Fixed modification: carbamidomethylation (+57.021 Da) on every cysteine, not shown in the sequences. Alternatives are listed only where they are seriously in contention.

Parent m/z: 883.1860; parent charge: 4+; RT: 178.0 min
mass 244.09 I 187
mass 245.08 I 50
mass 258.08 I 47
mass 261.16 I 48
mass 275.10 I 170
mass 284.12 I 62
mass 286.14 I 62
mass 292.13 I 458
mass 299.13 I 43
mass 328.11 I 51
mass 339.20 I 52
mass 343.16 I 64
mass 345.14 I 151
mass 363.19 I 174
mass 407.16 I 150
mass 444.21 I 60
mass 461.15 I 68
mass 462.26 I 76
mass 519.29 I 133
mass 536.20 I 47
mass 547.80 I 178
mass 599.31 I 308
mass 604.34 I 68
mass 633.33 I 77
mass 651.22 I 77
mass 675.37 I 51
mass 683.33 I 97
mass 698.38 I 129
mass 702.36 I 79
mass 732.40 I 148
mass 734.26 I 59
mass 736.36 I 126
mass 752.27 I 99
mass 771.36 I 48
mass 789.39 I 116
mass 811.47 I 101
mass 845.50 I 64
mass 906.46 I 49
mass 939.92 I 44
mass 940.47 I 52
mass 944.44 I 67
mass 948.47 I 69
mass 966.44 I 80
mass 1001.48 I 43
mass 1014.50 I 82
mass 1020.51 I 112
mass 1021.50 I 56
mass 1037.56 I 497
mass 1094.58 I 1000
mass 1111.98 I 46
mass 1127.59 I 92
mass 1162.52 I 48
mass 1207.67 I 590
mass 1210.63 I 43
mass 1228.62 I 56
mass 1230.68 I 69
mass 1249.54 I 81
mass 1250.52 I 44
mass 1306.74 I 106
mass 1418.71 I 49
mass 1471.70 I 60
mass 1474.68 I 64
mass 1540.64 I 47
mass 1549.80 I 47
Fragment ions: 1094.58 = y10; 1207.67 = y11; 1037.56 = y9; 292.13 = b2; 599.31 = y5; 244.09 = QD internal; 547.80 = y10 2+; 363.19 = y3; 275.10 = b2-NH3; 345.14 = TNE internal; 407.16 = b3; 519.29 = y9 2+; 698.38 = y6; 1306.74 = y12; 811.47 = y7; 683.33 = PQITNE internal; 702.36 = PPQEHI internal; 651.22 = b5; 462.26 = y4; 461.15 = DEDT internal; 604.34 = y11 2+; 343.16 = NEV internal; 284.12 = GPE internal; 734.26 = b6-H2O; 339.20 = PQI internal; 245.08 = DE internal; 536.20 = b4; 939.92 = b16 2+
Peptide call: YQDEDTPPQEHISPQITNEVIGPELVHVSEK as its M+1 isotope
Confidence in the match: 90%
Modifications: none
Chemical formula: C154H238N40O55
Matched intensity: 68%
Protein: Disks large homolog 1 (DLG1, Q12959)

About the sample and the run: Sample from Homo sapiens. Sample details: material: cell line; strain: OVKATE. Proteins were cut into peptides with trypsin. Fragmentation used: HCD.